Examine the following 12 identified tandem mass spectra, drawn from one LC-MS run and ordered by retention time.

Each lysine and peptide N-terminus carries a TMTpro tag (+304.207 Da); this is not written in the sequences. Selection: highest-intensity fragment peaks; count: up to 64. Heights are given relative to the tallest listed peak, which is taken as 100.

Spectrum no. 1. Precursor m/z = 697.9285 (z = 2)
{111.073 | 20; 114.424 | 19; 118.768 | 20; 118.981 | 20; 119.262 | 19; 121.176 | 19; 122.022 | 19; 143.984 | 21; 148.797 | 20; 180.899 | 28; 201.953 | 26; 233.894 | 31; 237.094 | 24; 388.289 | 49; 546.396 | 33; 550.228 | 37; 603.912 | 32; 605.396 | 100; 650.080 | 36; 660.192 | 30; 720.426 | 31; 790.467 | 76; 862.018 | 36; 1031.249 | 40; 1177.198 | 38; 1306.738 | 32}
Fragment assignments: 605.40 is y3; 720.43 is y4; 790.47 is b5
Peptide candidates:
  SLLGDPGK | probable, 90%
PTMs: only the fixed ones
Elemental formula: C50[13C]14H109N11[15N]4O18
Error: -0.1 ppm
Intensity explained: 24%
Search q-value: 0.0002
From protein: Forkhead box protein H1 (Foxh1, O88621)
Protein positions: 202-209
Precursor neutral mass: 1393.842 Da

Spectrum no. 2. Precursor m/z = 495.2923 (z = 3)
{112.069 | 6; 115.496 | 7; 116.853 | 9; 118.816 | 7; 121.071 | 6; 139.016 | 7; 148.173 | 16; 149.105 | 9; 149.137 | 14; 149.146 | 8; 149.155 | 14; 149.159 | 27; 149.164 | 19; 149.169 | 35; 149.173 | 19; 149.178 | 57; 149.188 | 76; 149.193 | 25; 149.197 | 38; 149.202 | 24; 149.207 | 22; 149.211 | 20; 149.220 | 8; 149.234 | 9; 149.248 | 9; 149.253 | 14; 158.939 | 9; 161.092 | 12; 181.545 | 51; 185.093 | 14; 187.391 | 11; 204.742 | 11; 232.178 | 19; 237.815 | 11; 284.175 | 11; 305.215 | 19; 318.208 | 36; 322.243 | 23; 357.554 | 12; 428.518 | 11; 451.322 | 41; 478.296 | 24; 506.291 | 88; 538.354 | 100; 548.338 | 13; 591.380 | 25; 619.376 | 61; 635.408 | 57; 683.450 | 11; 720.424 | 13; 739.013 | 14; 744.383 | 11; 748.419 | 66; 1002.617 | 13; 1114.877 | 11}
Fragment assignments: 305.22 is intact tag; 318.21 is y3(2+); 451.32 is y1; 478.30 is a3; 506.29 is b3; 538.35 is y2; 591.38 is a4; 619.38 is b4; 635.41 is y3; 720.42 is a5; 748.42 is b5
Peptide candidates:
  GGSLETPSK | secure, 99%
PTMs: only the fixed ones
Elemental formula: C52[13C]14H112N12[15N]4O21
Error: +0.8 ppm
Intensity explained: 41%
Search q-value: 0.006
From protein: Immunoglobulin-like domain-containing receptor 2 (Ildr2, B5TVM2)
Protein positions: 560-568
Precursor neutral mass: 1482.855 Da

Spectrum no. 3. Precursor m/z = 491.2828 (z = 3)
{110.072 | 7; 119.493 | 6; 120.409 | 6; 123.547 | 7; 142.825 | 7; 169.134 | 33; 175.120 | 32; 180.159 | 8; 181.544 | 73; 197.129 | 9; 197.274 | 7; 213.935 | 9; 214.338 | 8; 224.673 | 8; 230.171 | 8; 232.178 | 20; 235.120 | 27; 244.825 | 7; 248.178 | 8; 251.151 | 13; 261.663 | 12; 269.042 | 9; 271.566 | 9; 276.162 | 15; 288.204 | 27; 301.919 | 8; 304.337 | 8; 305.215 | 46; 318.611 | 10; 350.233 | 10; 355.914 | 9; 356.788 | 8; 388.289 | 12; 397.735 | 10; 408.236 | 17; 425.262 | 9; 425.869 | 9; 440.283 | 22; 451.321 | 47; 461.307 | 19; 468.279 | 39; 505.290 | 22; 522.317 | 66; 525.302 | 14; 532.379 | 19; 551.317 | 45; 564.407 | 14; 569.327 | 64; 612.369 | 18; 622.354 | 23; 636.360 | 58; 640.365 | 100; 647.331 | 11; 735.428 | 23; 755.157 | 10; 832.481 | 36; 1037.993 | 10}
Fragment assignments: 110.07 is immonium H; 169.13 is int(PV-CO); 175.12 is y1; 197.13 is int(PV); 235.12 is int(PH); 251.15 is int(HL); 261.66 is y4(2+); 288.20 is y2; 305.22 is intact tag; 408.24 is y3-NH3; 425.26 is y3; 440.28 is a1; 468.28 is b1; 505.29 is y4-NH3; 522.32 is y4; 551.32 is b2-H2O; 569.33 is b2; 612.37 is a3; 622.35 is b3-H2O; 636.36 is y5; 640.37 is b3; 735.43 is y6; 832.48 is y7
Peptide candidates:
  YTAPVNPHLR | secure, 99%
PTMs: only the fixed ones
Elemental formula: C61[13C]7H107N17[15N]2O17
Error: -0.1 ppm
Intensity explained: 63%
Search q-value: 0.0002
From protein: MAM domain-containing glycosylphosphatidylinositol anchor protein 2 (Mdga2, Q3UV20)
Protein positions: 804-813
Precursor neutral mass: 1470.827 Da

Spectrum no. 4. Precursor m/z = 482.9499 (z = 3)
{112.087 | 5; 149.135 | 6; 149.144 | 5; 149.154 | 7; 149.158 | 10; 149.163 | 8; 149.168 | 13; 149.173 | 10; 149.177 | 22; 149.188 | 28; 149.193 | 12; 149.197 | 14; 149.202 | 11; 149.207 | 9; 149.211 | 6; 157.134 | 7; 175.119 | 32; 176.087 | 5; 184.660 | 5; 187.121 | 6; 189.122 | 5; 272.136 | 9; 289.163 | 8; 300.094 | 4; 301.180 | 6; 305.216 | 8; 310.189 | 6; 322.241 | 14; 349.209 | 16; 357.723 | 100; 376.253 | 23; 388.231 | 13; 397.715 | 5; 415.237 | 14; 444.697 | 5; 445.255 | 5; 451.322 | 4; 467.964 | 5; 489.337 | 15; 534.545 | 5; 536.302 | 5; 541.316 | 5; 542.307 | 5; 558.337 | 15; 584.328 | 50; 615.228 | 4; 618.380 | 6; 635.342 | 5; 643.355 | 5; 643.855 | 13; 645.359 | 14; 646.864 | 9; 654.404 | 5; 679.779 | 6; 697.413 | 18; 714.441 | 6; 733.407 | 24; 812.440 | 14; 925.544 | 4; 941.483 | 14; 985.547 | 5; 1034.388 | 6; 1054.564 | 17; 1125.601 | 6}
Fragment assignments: 112.09 is immonium R-NH3; 175.12 is y1; 272.14 is y2-NH3; 289.16 is y2; 301.18 is y5(2+); 305.22 is intact tag; 349.21 is y6-NH3(2+); 357.72 is y6(2+); 376.25 is b1; 388.23 is y3; 415.24 is y7(2+); 489.34 is b2; 536.30 is y9(2+); 584.33 is y5-NH3; 618.38 is b3; 697.41 is y6-NH3; 714.44 is y6; 733.41 is b4; 812.44 is y7-NH3; 941.48 is y8-NH3; 1054.56 is y9-NH3
Peptide candidates:
  ALEDLGRVNR | secure, 99%
PTMs: only the fixed ones
Elemental formula: C55[13C]7H108N18[15N]2O19
Error: +0.2 ppm
Intensity explained: 54%
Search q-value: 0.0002
From protein: Long-chain-fatty-acid--CoA ligase 1 (Acsl1, P41216)
Protein positions: 251-260
Precursor neutral mass: 1445.828 Da

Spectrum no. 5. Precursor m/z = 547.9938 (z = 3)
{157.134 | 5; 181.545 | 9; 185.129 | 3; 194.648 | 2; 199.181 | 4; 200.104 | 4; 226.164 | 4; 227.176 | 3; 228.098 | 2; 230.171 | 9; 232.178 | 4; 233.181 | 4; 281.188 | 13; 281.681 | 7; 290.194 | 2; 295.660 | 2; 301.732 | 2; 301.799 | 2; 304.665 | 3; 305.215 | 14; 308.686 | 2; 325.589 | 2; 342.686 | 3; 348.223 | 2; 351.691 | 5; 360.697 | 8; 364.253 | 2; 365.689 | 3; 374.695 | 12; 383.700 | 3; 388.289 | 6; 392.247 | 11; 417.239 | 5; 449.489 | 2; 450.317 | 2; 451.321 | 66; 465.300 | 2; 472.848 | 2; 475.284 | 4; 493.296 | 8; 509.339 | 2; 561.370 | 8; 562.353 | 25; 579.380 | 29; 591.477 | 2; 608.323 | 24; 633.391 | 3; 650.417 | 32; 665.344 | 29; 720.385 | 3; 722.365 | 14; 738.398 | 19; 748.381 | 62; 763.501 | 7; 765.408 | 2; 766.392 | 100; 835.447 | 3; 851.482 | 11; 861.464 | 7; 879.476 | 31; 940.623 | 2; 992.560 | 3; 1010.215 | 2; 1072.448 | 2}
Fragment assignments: 157.13 is int(LA-CO); 185.13 is int(LA); 199.18 is int(IL-CO); 200.10 is int(AQ); 226.16 is y1(2+); 227.18 is int(IL); 281.68 is y2-NH3(2+); 290.19 is y2(2+); 305.22 is intact tag; 364.25 is a1; 392.25 is b1; 451.32 is y1; 465.30 is a2; 475.28 is b2-H2O; 493.30 is b2; 561.37 is y2-H2O; 562.35 is y2-NH3; 579.38 is y2; 608.32 is b3; 633.39 is y3-NH3; 650.42 is y3; 665.34 is b4; 738.40 is a5; 748.38 is b5-H2O; 763.50 is y4; 766.39 is b5; 851.48 is a6; 861.46 is b6-H2O; 879.48 is b6; 992.56 is b7
Peptide candidates:
  STDGTILAQK | secure, 99%
PTMs: only the fixed ones
Elemental formula: C59[13C]14H126N14[15N]4O23
Error: +0.1 ppm
Intensity explained: 79%
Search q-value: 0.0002
From protein: Metabotropic glycine receptor (Gpr158, Q8C419)
Protein positions: 64-73
Precursor neutral mass: 1640.960 Da

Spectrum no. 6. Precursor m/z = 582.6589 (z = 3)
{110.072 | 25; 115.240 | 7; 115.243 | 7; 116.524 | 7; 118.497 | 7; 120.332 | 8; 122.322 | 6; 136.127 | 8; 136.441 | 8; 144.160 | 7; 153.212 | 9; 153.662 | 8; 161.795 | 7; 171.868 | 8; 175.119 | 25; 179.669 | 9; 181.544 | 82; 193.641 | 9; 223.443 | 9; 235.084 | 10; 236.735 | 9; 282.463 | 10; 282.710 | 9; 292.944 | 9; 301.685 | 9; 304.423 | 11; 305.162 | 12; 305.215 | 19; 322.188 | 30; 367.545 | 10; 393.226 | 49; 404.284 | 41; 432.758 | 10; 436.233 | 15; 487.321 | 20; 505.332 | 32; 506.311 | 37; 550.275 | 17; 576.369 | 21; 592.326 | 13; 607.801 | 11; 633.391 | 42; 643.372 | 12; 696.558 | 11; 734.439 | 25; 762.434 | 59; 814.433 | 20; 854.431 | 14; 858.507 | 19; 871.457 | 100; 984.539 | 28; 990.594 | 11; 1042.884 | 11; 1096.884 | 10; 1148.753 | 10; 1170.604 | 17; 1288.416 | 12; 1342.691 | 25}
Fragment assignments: 110.07 is immonium H; 175.12 is y1; 305.16 is y2-NH3; 305.22 is intact tag; 322.19 is y2; 393.23 is y3; 404.28 is b1; 436.23 is y8(2+); 487.32 is b2-H2O; 505.33 is b2; 506.31 is y4; 576.37 is b3; 633.39 is b4; 643.37 is y5; 734.44 is a5; 762.43 is b5; 814.43 is y7; 854.43 is y8-NH3; 871.46 is y8; 984.54 is y9; 1170.60 is y11; 1342.69 is y13
Peptide candidates:
  VTAGELGGNHLAFR | secure, 99%
PTMs: only the fixed ones
Elemental formula: C71[13C]7H125N21[15N]2O22
Error: +0.2 ppm
Intensity explained: 61%
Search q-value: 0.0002
From protein: 3-oxoacyl-[acyl-carrier-protein] reductase (Cbr4, Q91VT4)
Protein positions: 41-54
Precursor neutral mass: 1744.955 Da

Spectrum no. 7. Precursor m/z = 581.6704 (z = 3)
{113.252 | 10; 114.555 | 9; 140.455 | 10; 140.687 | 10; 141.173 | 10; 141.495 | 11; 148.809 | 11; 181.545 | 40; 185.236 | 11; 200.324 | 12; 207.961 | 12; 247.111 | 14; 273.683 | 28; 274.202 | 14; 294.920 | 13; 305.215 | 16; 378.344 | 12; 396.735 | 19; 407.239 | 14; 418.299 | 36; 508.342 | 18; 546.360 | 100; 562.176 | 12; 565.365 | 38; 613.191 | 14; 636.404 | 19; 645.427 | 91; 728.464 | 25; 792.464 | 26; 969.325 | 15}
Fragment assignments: 247.11 is int(VM[Oxidation]); 305.22 is intact tag; 418.30 is b1; 508.34 is y2; 546.36 is b2; 565.37 is y3; 636.40 is y4; 645.43 is b3; 728.46 is b4-CH4SO; 792.46 is b4
Peptide candidates:
  LQVM[Oxidation]VTDAGGK | secure, 99%
PTMs: oxidation on M4
Elemental formula: C63[13C]14H133N15[15N]4O23S
Error: +0.0 ppm
Intensity explained: 57%
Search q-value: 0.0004
From protein: Tln2 protein (Tln2, Q68FD6)
Protein positions: 1675-1685
Precursor neutral mass: 1741.989 Da

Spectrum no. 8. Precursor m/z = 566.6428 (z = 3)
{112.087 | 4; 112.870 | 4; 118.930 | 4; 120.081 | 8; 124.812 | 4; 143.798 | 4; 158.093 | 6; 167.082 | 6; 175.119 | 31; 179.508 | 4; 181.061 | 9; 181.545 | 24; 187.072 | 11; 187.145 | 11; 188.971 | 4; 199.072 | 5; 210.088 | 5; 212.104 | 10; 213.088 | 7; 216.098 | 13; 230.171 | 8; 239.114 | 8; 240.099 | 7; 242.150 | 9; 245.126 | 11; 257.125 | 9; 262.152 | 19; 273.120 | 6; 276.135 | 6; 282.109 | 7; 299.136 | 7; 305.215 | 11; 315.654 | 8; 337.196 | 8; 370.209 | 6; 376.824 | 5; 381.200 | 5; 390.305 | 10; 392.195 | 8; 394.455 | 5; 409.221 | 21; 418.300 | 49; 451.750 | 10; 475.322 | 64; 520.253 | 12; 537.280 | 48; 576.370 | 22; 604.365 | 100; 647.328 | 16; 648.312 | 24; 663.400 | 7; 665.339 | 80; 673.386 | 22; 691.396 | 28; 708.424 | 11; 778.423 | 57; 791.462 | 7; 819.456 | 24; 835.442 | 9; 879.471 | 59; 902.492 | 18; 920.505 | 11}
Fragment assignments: 112.09 is immonium R-NH3; 120.08 is immonium F; 158.09 is y1-NH3; 175.12 is y1; 187.07 is int(GE); 216.10 is int(SQ); 242.15 is int(LQ); 245.13 is y2-NH3; 257.13 is int(QQ); 262.15 is y2; 276.14 is int(QF); 305.22 is intact tag; 370.21 is int(LQQ); 381.20 is y6-NH3(2+); 390.31 is a1; 392.20 is y3-NH3; 409.22 is y3; 418.30 is b1; 475.32 is b2; 520.25 is y4-NH3; 537.28 is y4; 576.37 is a3; 604.37 is b3; 647.33 is y5-H2O; 648.31 is y5-NH3; 663.40 is a4; 665.34 is y5; 673.39 is b4-H2O; 691.40 is b4; 778.42 is y6; 791.46 is a5; 819.46 is b5; 879.47 is y7; 902.49 is b6-H2O; 920.51 is b6
Peptide candidates:
  LGESQTLQQFSR | secure, 99%
PTMs: only the fixed ones
Elemental formula: C67[13C]7H121N19[15N]2O24
Error: -0.2 ppm
Intensity explained: 81%
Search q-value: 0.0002
From protein: Spectrin alpha chain, non-erythrocytic 1 (Sptan1, P16546)
Protein positions: 1547-1558
Precursor neutral mass: 1696.907 Da

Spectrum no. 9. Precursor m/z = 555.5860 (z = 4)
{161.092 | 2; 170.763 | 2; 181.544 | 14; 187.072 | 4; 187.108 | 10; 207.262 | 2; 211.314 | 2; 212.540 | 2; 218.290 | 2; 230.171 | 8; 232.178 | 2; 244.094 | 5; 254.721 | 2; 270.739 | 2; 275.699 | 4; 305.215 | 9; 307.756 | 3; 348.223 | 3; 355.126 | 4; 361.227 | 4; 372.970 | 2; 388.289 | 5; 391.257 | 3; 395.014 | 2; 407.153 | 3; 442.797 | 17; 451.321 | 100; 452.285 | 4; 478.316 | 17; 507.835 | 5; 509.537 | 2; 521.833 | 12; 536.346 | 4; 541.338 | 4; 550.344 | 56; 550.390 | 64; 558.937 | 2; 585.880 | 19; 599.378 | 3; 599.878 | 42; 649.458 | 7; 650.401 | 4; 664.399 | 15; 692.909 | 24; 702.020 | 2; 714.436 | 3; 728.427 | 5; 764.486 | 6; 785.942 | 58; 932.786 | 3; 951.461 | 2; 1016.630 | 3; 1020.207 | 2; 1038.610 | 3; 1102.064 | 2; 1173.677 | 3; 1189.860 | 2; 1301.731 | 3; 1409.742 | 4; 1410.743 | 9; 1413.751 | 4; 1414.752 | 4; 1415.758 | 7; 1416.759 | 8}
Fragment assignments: 187.07 is int(EG); 244.09 is int(GAD); 275.70 is y2(2+); 305.22 is intact tag; 442.80 is b2(2+); 451.32 is y1; 452.29 is b1; 478.32 is b3(2+); 521.83 is b4(2+); 541.34 is b5-H2O(2+); 550.34 is b5(2+); 550.39 is y2; 599.88 is b6(2+); 649.46 is y3; 664.40 is b7(2+); 692.91 is b8(2+); 728.43 is b9(2+); 764.49 is y4; 785.94 is b10(2+)
Peptide candidates:
  FKASGVEGADVVK | secure, 99%
PTMs: only the fixed ones
Elemental formula: C82[13C]21H170N18[15N]6O28
Error: +0.3 ppm
Intensity explained: 71%
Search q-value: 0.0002
From protein: Hexokinase-1 (Hk1, P17710)
Protein positions: 231-243
Precursor neutral mass: 2218.315 Da

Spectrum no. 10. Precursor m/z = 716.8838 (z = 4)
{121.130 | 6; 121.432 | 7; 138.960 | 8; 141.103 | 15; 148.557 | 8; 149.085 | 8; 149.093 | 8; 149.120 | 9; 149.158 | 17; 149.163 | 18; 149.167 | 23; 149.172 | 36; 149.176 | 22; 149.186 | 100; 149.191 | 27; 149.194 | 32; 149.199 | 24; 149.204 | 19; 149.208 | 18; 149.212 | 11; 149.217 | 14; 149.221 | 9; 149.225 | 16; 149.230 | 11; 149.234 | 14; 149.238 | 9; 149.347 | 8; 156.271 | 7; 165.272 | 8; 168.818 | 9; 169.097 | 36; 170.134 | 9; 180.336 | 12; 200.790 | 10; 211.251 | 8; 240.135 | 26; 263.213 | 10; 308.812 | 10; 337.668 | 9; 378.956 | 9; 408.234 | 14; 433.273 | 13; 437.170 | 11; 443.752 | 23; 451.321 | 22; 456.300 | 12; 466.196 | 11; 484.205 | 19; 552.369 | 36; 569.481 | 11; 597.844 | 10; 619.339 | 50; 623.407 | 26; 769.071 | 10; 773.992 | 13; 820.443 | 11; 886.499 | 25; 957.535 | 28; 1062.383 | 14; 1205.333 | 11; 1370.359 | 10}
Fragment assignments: 433.27 is b1; 451.32 is y1; 552.37 is y2; 619.34 is b3; 623.41 is y3; 886.50 is b6; 957.54 is b7
Peptide candidates:
  QADVPAAVTDAAATTPAAEDAATK | probable, 90%
PTMs: only the fixed ones
Elemental formula: C110[13C]14H204N28[15N]4O44
Error: +0.0 ppm
Intensity explained: 19%
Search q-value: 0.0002
From protein: Neuromodulin (Gap43, P06837)
Protein positions: 158-181
Precursor neutral mass: 2863.506 Da

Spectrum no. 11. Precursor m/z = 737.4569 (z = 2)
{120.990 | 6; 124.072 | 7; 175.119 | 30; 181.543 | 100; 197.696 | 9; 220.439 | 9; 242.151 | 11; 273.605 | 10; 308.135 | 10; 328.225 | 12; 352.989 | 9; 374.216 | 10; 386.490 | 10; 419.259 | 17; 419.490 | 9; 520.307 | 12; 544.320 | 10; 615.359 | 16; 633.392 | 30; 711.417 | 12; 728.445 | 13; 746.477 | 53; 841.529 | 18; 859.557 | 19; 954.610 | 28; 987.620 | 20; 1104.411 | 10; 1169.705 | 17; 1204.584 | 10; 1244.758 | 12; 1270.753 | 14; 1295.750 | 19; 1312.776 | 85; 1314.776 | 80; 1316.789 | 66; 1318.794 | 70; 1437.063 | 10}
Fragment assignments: 175.12 is y1; 242.15 is int(IAG); 328.23 is int(TLL); 374.22 is y3; 419.26 is b1; 520.31 is b2; 544.32 is y5; 615.36 is y6; 633.39 is b3; 711.42 is y7-NH3; 728.45 is y7; 746.48 is b4; 841.53 is y8; 859.56 is b5; 954.61 is y9; 987.62 is b7
Peptide candidates:
  NTLLIAGLQAR | secure, 99%
PTMs: only the fixed ones
Elemental formula: C59[13C]7H117N17[15N]2O18
Error: -0.5 ppm
Intensity explained: 35%
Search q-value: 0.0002
From protein: Dolichyl-diphosphooligosaccharide--protein glycosyltransferase 48 kDa subunit (Ddost, O54734)
Protein positions: 225-235
Precursor neutral mass: 1472.899 Da

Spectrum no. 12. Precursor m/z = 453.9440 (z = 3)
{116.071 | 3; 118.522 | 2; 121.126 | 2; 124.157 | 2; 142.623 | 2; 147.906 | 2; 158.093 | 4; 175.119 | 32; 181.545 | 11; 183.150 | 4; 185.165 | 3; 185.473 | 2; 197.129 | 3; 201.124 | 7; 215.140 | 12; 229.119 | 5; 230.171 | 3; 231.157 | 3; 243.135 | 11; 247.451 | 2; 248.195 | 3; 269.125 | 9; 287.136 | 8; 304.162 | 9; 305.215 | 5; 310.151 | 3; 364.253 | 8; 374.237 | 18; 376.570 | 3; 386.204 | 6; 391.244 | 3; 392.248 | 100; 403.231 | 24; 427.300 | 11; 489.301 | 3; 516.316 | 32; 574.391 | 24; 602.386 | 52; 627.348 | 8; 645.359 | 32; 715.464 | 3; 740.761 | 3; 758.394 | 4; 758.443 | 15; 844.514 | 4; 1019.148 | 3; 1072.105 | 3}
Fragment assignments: 158.09 is y1-NH3; 175.12 is y1; 201.12 is int(VE-CO); 215.14 is int(LE-CO); 229.12 is int(VE); 243.14 is int(LE); 287.14 is y2-NH3; 304.16 is y2; 305.22 is intact tag; 364.25 is a1; 386.20 is y3-NH3; 392.25 is b1; 403.23 is y3; 489.30 is b2; 516.32 is y4; 574.39 is a3; 602.39 is b3; 627.35 is y5-H2O; 645.36 is y5; 715.46 is b4; 758.44 is y6; 844.51 is b5
Peptide candidates:
  SPLLEIVER | secure, 99%
PTMs: only the fixed ones
Elemental formula: C55[13C]7H107N13[15N]2O18
Error: +0.6 ppm
Intensity explained: 79%
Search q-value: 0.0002
From protein: Twinfilin-1 (Twf1, Q91YR1)
Protein positions: 277-285
Precursor neutral mass: 1358.810 Da

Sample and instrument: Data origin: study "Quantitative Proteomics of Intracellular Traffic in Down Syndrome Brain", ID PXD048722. In terms of species, the sample is from Mus musculus. Recorded for this sample: strain: Ts65Dn x B6C3F1 offspring; material: cerebral cortex synaptic fraction; extract: Triton-insoluble synaptic fraction. Protease used: trypsin. MS/MS acquired on Orbitrap Fusion.